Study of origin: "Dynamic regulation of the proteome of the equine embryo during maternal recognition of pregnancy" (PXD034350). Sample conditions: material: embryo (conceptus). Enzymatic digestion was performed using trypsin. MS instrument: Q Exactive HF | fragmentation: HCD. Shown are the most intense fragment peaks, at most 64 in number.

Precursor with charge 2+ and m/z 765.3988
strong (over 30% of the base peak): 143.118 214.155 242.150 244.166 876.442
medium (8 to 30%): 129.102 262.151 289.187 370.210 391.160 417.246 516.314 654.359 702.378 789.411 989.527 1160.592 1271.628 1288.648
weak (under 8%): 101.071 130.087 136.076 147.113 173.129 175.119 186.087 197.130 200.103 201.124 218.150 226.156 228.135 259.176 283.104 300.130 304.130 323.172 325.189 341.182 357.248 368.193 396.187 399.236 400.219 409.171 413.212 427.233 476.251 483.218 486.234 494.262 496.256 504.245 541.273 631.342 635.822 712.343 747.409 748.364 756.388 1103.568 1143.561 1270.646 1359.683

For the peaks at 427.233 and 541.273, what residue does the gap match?
The separation is 114.040, consistent with asparagine (N) at residue mass 114.043.

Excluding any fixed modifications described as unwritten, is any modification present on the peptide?
Yes, the peptide has carbamidomethylation on the N-terminus.

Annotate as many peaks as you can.
101.071 Imm-Q | 129.102 y1-H2O | 130.087 y1-NH3 | 143.118 a1 | 147.113 y1 | 186.087 internal QG | 200.103 internal AQ | 201.124 y2-NH3 | 214.155 a2 | 218.150 y2 | 228.135 internal NL | 242.150 b2 | 289.187 y3 | 300.130 internal QGN | 370.210 b3 | 399.236 y4-H2O | 400.219 y4-NH3 | 413.212 internal QGNL | 417.246 y4 | 427.233 b4 | 516.314 y5 | 541.273 b5 | 631.342 y6 | 635.822 y13-H2O++ | 654.359 b6 | 702.378 y7 | 756.388 parent-H2O++ | 789.411 y8 | 876.442 y9 | 989.527 y10 | 1103.568 y11 | 1143.561 y12-NH3 | 1160.592 y12 | 1270.646 y13-H2O | 1271.628 y13-NH3 | 1288.648 y13 | 1359.683 y14

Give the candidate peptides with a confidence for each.
[+57.0215]-IAQGNLSSADVQAAK
Estimated probability: 85%

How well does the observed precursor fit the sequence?
-1.0 ppm, based on a calculated m/z of 765.3995.

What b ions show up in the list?
b2, b3, b4, b5 and b6.